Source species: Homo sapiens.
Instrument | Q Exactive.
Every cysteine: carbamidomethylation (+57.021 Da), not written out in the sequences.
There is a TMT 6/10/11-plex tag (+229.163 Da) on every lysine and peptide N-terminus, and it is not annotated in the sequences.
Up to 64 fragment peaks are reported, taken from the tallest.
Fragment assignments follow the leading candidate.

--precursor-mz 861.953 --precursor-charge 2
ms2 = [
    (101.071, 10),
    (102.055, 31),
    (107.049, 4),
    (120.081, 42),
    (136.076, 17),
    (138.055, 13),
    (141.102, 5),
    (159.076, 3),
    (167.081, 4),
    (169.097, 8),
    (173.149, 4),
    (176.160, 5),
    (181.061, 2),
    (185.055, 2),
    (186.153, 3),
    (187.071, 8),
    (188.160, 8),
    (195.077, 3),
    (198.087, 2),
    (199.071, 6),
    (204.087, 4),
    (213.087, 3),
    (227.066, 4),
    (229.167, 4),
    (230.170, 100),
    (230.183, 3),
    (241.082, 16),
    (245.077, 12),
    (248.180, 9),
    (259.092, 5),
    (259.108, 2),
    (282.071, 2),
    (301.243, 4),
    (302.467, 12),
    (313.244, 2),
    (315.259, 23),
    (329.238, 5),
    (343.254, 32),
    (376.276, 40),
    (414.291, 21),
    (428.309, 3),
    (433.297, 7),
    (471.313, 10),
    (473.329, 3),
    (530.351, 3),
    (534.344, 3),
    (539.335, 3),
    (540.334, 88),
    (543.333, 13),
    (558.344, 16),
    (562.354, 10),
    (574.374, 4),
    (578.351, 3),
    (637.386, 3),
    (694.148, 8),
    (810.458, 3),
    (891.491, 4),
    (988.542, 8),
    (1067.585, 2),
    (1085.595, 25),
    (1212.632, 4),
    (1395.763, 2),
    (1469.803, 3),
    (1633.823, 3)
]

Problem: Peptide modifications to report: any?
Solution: Affirmative: phosphorylation on S4.

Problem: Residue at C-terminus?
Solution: K, lysine.

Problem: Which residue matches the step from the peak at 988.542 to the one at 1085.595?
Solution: The separation is 97.053, consistent with proline (P) at residue mass 97.053.

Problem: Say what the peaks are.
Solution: y1 376.276, y2 562.354, y6 891.491, y7 988.542, y8 1085.595, b1 343.254, b2 414.291, b3 471.313, y8-H2O 1067.585, b4-H3PO4 540.334, b5-H3PO4 637.386, a1 315.259, imm(Q) 101.071, intact tag 230.170

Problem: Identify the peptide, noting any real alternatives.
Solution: LAGS[Phospho]PPGSGQWK (prob. 99%)

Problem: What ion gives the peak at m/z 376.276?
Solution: The peak at m/z 376.276 belongs to y1, i.e. the last residue (K), charge 1+.

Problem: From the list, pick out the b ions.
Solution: b1, b2 and b3.